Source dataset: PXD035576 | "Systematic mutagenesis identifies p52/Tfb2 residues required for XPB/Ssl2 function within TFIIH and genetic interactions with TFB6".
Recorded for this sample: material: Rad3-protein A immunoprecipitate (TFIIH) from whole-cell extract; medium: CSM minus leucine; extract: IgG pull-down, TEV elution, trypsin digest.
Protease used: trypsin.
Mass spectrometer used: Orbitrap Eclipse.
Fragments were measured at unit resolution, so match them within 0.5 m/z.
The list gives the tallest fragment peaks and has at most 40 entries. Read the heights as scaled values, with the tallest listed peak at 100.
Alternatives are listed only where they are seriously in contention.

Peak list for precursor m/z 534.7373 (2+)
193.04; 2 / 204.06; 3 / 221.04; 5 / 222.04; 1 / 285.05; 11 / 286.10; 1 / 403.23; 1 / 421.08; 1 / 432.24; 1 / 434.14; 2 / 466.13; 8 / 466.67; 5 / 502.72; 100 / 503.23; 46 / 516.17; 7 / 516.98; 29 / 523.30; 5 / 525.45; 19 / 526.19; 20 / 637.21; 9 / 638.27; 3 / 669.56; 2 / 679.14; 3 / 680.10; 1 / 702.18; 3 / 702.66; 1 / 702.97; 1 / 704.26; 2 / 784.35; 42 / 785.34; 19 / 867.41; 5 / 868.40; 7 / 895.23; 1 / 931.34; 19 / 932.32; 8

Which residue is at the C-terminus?
Arginine, symbol R.

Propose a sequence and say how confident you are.
HM(ox)FSFNNR
Estimated probability: 99%

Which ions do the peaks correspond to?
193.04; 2 none / 204.06; 3 none / 221.04; 5 none / 222.04; 1 none / 285.05; 11 b2 / 286.10; 1 none / 403.23; 1 none / 421.08; 1 none / 432.24; 1 none / 434.14; 2 none / 466.13; 8 y7^2+ / 466.67; 5 none / 502.72; 100 none / 503.23; 46 none / 516.17; 7 none / 516.98; 29 none / 523.30; 5 none / 525.45; 19 precursor-18^2+ / 526.19; 20 none / 637.21; 9 y5 / 638.27; 3 none / 669.56; 2 none / 679.14; 3 none / 680.10; 1 none / 702.18; 3 none / 702.66; 1 none / 702.97; 1 none / 704.26; 2 none / 784.35; 42 y6 / 785.34; 19 y6 M+1 / 867.41; 5 none / 868.40; 7 none / 895.23; 1 none / 931.34; 19 y7 / 932.32; 8 y7 M+1

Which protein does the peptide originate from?
General transcription and DNA repair factor IIH subunit TFB1 (TFB1, P32776), residues 87 to 94.